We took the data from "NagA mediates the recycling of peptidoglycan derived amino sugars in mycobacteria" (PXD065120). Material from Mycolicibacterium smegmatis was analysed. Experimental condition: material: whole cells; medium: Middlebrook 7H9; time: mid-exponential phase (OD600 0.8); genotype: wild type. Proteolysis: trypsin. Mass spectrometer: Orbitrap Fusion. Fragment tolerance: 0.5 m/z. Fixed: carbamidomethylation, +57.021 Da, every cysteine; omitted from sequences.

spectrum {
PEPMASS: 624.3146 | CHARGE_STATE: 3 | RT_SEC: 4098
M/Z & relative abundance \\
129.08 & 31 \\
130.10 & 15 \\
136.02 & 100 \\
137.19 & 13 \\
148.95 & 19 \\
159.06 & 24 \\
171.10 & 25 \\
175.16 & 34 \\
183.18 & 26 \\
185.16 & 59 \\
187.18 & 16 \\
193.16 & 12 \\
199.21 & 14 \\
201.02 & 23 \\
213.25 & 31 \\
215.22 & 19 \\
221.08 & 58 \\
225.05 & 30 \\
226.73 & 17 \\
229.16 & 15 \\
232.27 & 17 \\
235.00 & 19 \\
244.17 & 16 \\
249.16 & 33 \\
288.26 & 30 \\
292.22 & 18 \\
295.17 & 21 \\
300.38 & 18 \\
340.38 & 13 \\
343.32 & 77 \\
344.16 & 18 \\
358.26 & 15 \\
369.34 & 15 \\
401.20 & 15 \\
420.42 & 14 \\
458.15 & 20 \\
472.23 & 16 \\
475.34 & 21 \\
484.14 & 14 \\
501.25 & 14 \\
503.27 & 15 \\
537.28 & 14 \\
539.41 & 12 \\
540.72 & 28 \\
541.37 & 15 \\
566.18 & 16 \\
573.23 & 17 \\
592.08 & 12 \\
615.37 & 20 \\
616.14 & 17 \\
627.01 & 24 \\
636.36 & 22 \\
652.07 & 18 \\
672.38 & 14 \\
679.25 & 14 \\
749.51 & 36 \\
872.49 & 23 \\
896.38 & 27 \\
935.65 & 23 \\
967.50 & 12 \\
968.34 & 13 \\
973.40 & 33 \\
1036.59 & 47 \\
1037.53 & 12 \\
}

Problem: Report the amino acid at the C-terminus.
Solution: Arginine, i.e. R.

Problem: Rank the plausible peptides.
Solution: {"YGAEVVATLASHVDDPAR": "firm"}

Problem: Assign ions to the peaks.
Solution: 136.02 imm Y, 343.32 y3, 221.08 b2, 175.16 y1, 540.72 y10++, 896.38 y8, 627.01 y12++, 458.15 y4, 292.22 b3, 573.23 y5, 229.16 y2-NH3, 672.38 y6, 193.16 a2, 967.50 y9

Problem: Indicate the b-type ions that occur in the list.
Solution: b2 and b3.

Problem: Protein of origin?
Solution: Aminotransferase class-III (MSMEG_5211, A0R2R8), residues 178 to 195.